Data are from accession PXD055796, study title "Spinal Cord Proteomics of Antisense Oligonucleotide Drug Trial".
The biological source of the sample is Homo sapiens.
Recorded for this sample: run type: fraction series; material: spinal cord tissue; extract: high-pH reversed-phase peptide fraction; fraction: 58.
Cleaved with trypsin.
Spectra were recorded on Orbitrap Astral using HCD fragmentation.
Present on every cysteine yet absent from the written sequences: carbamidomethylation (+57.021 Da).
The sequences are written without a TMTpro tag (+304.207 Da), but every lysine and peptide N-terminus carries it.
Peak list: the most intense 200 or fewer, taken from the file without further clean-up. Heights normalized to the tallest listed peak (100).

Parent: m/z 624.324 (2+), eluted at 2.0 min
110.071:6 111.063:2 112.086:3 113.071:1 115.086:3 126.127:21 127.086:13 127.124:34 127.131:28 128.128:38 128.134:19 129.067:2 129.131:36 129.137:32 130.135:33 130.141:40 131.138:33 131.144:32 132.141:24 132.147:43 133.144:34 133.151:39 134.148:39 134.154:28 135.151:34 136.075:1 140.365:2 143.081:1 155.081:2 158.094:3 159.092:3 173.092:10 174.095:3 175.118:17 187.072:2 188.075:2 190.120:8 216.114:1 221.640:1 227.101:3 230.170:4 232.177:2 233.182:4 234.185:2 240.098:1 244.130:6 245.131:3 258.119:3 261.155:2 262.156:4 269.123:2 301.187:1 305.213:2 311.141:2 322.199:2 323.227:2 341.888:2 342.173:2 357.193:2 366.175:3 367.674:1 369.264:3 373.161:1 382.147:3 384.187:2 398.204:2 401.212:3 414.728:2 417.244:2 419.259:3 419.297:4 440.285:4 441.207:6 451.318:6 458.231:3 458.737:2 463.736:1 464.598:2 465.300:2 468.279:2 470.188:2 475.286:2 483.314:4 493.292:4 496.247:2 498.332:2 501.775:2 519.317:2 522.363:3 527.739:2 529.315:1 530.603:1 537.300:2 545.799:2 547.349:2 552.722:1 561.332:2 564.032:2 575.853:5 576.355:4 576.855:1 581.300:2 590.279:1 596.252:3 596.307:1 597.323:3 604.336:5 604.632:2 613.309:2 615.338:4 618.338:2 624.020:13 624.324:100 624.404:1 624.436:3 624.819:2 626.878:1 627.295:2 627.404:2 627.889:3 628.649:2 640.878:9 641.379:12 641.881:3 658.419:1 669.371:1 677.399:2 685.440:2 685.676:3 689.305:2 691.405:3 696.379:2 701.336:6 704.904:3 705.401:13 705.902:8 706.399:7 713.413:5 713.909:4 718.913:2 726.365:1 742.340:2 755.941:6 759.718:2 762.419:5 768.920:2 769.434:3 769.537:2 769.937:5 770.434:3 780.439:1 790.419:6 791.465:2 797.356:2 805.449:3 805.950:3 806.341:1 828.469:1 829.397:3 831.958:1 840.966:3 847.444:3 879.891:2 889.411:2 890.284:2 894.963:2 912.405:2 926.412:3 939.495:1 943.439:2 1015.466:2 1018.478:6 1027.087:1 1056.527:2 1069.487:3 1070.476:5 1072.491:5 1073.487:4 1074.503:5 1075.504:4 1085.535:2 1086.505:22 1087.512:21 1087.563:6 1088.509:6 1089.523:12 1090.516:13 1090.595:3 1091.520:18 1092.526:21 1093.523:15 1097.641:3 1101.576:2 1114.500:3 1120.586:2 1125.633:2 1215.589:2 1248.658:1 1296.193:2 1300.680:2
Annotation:
* 112.086 = imm. R-NH3
* 126.127 = reporter
* 127.124 = reporter
* 127.131 = reporter
* 128.128 = reporter
* 128.134 = reporter
* 129.131 = reporter
* 129.137 = reporter
* 130.135 = reporter
* 130.141 = reporter
* 131.138 = reporter
* 131.144 = reporter
* 132.141 = reporter
* 132.147 = reporter
* 133.144 = reporter
* 133.151 = reporter
* 134.148 = reporter
* 134.154 = reporter
* 135.151 = reporter
* 158.094 = y1-NH3
* 159.092 = imm. W
* 175.118 = y1
* 305.213 = whole tag
* 342.173 = y6-H2O 2+
* 384.187 = y3-NH3
* 401.212 = y3
* 419.259 = b1
* 441.207 = y4-NH3
* 458.231 = y4
* 519.317 = a3
* 529.315 = b3-H2O
* 604.336 = b4
* 624.324 = p 2+
* 624.819 = p 2+ 13C
* 627.295 = y5-NH3
* 701.336 = y6
* 762.419 = a5
* 790.419 = b5
* 829.397 = y8
* 847.444 = b6
* 1056.527 = b8-NH3
Possible sequences:
  NGAGWGPER | 0.99
Mods: only the fixed ones
Chemical formula: C48[13C]7H83N15[15N]2O16
Intensity explained: 58%
Bonds covered: 6 of 8
Source protein: Integrin beta-4 (ITGB4, P16144)
Position in protein: 1302-1310
Taxon: Homo sapiens